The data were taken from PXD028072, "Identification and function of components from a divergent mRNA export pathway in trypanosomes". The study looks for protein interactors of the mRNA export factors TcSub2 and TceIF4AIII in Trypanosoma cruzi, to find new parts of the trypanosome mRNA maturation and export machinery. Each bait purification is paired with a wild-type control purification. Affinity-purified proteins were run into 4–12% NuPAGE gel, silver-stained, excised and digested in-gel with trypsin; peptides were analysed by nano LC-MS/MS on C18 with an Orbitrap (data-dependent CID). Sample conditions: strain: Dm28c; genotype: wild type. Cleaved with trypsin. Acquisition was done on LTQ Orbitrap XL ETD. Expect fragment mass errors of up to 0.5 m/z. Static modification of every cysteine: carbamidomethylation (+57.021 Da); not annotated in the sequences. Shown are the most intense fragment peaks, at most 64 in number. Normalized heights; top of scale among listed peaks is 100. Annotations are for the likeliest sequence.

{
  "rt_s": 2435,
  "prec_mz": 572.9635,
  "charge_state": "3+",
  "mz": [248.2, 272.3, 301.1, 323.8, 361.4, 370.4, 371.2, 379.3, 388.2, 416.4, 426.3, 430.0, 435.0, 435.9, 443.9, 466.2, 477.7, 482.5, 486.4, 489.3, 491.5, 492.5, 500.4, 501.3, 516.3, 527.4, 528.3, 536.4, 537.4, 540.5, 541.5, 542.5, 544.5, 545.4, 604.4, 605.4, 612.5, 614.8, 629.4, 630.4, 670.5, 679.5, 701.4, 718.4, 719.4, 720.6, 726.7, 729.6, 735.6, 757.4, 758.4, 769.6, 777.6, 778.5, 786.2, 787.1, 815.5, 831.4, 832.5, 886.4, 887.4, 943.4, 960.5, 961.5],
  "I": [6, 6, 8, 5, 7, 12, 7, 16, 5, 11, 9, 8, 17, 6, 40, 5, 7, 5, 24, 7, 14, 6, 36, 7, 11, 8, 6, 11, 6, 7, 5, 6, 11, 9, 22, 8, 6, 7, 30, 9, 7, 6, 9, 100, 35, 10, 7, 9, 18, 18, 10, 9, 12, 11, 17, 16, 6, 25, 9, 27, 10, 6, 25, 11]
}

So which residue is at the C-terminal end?
K = lysine.

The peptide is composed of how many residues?
Number of residues: 15.

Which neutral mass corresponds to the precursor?
1715.869 Da, which is the difference m/z − 1.00728 multiplied by 3.

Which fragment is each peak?
y6 (718.4); b8(2+) (443.9); b9(2+) (500.4); y6 13C (719.4); b6 (629.4); b8 (886.4); y7 (831.4); y8 (960.5); y5 (604.4); b7 (757.4); b13(2+) (735.6); b14(2+) (786.2); b7(2+) (379.3); b9-H2O(2+) (491.5); b7-H2O(2+) (370.4); y7(2+) (416.4); b5 (516.3); y8 13C (961.5); b8 13C (887.4); b7 13C (758.4); y6-NH3 (701.4); y7 13C (832.5); b6 13C (630.4); y12(2+) (729.6); y5 13C (605.4); y4 (489.3); y3 (361.4); b11(2+) (614.8); y14(2+) (815.5); y2 (248.2); y8-NH3 (943.4); b4 (388.2)

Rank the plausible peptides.
SGDKQLQELNDQLTK - secure, 99%

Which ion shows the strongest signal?
m/z 718.4 is y6: the last 6 residues (NDQLTK), charge 1+.

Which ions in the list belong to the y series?
y2, y3, y4, y5, y6, y7, y8, y12 and y14.

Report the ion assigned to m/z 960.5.
The ion y8 gives the peak at m/z 960.5; it corresponds to the last 8 residues (ELNDQLTK), charge 1+.

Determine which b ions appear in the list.
b4, b5, b6, b7, b8, b9, b11, b13 and b14.